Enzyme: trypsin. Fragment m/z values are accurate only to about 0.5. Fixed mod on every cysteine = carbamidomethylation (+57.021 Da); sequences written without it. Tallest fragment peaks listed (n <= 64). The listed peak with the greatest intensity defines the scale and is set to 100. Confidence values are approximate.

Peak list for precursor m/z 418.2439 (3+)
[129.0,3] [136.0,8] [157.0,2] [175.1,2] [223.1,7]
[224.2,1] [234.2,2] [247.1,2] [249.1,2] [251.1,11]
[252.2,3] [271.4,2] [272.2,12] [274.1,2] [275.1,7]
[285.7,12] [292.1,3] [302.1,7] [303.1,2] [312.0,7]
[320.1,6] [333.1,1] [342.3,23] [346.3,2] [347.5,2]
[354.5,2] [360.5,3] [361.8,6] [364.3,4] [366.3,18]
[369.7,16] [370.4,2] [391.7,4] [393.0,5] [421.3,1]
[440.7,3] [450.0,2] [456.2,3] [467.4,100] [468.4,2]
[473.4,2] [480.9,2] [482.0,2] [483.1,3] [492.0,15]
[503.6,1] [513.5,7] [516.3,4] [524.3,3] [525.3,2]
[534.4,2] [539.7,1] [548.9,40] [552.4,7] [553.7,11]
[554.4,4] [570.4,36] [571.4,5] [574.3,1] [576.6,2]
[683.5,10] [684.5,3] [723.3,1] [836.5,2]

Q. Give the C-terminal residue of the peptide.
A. R, arginine.

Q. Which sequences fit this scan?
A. (+27.99)-QYLHIGLKPR [probable]

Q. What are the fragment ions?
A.
  175.1 y_1 +R
  272.2 y_2 +P
  513.5 y_4 +LK
  570.4 y_5 +G
  467.4 y_8²⁺ +LHI
  548.9 y_9²⁺ +Y
  366.3 y_9³⁺
  157.0 b_1 +(+27.99)-Q
  320.1 b_2 +Y
  302.1 b_2-H2O
  129.0 a_1
  292.1 a_2
  285.7 y_5²⁺ or b_4²⁺
  342.3 y_6²⁺ or b_5²⁺
  683.5 y_6 or b_5
  136.0 Y immonium
  571.4 y_5 13C

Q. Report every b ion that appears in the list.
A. b1 and b2.

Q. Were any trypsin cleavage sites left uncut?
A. Missed sites: 0.

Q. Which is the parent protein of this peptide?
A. Neuroligin-2 (Nlgn2, Q69ZK9, Mus musculus), residues 579 to 588; number of other genes with the same peptide: 1.

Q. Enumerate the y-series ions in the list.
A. y1, y2, y4, y5, y8 and y9.